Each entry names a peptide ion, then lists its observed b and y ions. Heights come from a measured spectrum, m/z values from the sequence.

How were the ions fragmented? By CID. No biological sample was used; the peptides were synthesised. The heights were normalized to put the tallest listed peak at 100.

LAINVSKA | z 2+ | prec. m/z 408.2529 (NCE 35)
631.377;100 "y6"|185.128;48 "b2"|363.729;48 "b7++"|518.293;48 "y5"|511.324;39 "b5"|316.192;38 "y6++"
305.182;26 "y3"|598.356;21 "b6"|298.213;13 "b3"|702.414;13 "y7"|218.150;10 "y2"|726.451;10 "b7"
404.250;5 "y4"

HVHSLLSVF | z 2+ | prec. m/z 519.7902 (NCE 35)
437.251;100 "b8++"|387.716;29 "b7++"|687.394;21 "b6"|774.426;15 "b7"|344.200;12 "b6++"|265.155;8 "y2"
873.494;8 "b8"|166.086;6 "y1"|574.310;6 "b5"|352.187;4 "y3"|465.271;4 "y4"

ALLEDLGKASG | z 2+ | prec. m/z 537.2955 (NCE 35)
499.779;100 "b10++"|419.225;64 "y5"|911.520;58 "b9"|445.235;52 "y9++"|889.463;39 "y9"|655.366;38 "b6"
776.378;38 "y8"|647.336;36 "y7"|840.483;30 "b8"|456.263;19 "b9++"|185.128;17 "b2"|427.255;17 "b4"
362.203;16 "y4"|298.213;13 "b3"|420.745;13 "b8++"|712.388;13 "b7"|163.071;10 "y2"|234.108;6 "y3"
501.777;6 "y10++"|532.309;4 "y6"|542.282;3 "b5"

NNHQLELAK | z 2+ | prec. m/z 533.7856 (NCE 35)
419.743;100 "y7++"|838.478;44 "y7"|701.419;38 "y6"|476.764;29 "y8++"|331.234;19 "y3"|920.458;19 "b8"
573.361;16 "y5"|460.277;14 "y4"|494.211;13 "b4"|736.337;13 "b6"|849.421;10 "b7"|218.150;8 "y2"
366.152;8 "b3"|607.295;8 "b5"|229.093;7 "b2"|425.214;2 "b7++"

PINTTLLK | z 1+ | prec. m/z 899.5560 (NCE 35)
640.366;100 "b6"|753.451;93 "b7"|325.187;44 "b3"|689.419;43 "y6"|426.235;39 "b4"|527.282;34 "b5"
474.329;28 "y4"|575.376;28 "y5"|373.281;10 "y3"|802.503;5 "y7"|260.197;2 "y2"

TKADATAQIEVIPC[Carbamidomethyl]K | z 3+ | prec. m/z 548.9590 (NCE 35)
404.196;100 "y3"|621.340;86 "b12++"|616.349;55 "y5"|515.264;52 "b10++"|517.280;49 "y4"|745.391;46 "y6"
450.743;40 "b9++"|787.394;28 "b8"|429.741;27 "y7++"|564.798;20 "b11++"|858.475;16 "y7"|394.201;15 "b8++"
708.364;14 "y13++"|659.336;12 "b7"|900.479;9 "b9"|230.150;8 "b2"|493.771;8 "y8++"|529.289;8 "y9++"
588.299;8 "b6"|330.172;6 "b7++"|749.882;6 "b14++"|373.199;5 "y6++"|487.251;5 "b5"|259.144;3 "y4++"
416.214;3 "b4"|615.332;3 "y11++"|772.411;3 "y14++"|1128.589;3 "b11"|301.187;2 "b3"|308.678;2 "y5++"
579.813;2 "y10++"|669.867;2 "b13++"|1029.521;2 "b10"|294.653;1 "b6++"|307.143;1 "y2"

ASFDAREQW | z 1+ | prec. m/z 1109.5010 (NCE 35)
689.337;100 "y5"|905.411;8 "b8"|648.310;5 "b6"|777.353;5 "b7"|618.299;2 "y4"|804.363;2 "y6"
951.432;1 "y7"

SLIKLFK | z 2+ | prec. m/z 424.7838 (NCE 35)
648.444;100 "y5"|535.360;31 "y4"|201.123;23 "b2"|407.265;16 "y3"|324.726;15 "y5++"|702.455;15 "b6"
381.268;14 "y6++"|294.181;7 "y2"|555.386;7 "b5"|147.113;6 "y1"|314.207;4 "b3"|442.302;2 "b4"

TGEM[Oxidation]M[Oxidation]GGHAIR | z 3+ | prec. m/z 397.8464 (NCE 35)
545.742;100 "y10++"|452.668;66 "b9++"|517.231;34 "y9++"|509.210;24 "b10++"|379.192;19 "y7++"|159.076;14 "b2"
359.240;12 "y3"|305.675;10 "y6++"|288.119;9 "b3"|496.299;7 "y4"|248.653;4 "y4++"|610.342;4 "y6"
175.119;3 "y1"|277.164;3 "y5++"|417.149;3 "b8++"|435.154;2 "b4"|757.377;2 "y7"|553.320;1 "y5"

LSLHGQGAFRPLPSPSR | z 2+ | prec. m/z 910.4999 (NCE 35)
753.425;100 "y7"|1067.574;48 "b10"|1277.711;33 "b12"|543.289;22 "y5"|639.359;22 "b12++"|685.370;14 "y13++"
810.442;14 "y15++"|764.405;12 "b8"|1645.881;12 "b16"|451.266;10 "b4"|693.368;10 "b7"|853.958;9 "y16++"
1461.796;9 "b14"|656.860;8 "y12++"|823.444;8 "b16++"|359.204;7 "y3"|636.346;7 "b6"|508.288;6 "b5"
564.320;6 "y10++"|1184.653;5 "y11"|1369.734;5 "y13"|582.817;4 "b11++"|592.830;4 "y11++"|731.402;3 "b14++"
1056.595;3 "y9"|1127.632;3 "y10"|1374.764;3 "b13"|446.236;2 "y4"|656.373;2 "y6"|779.928;2 "b15++"
911.473;2 "b9"|1164.627;2 "b11"|1312.712;2 "y12"

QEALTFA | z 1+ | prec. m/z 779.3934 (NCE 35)
690.346;100 "b6"|543.277;57 "b5"|442.230;29 "b4"|329.146;17 "b3"|522.292;17 "y5"|338.171;13 "y3"
451.255;6 "y4"|258.108;5 "b2"|651.335;4 "y6"|237.123;3 "y2"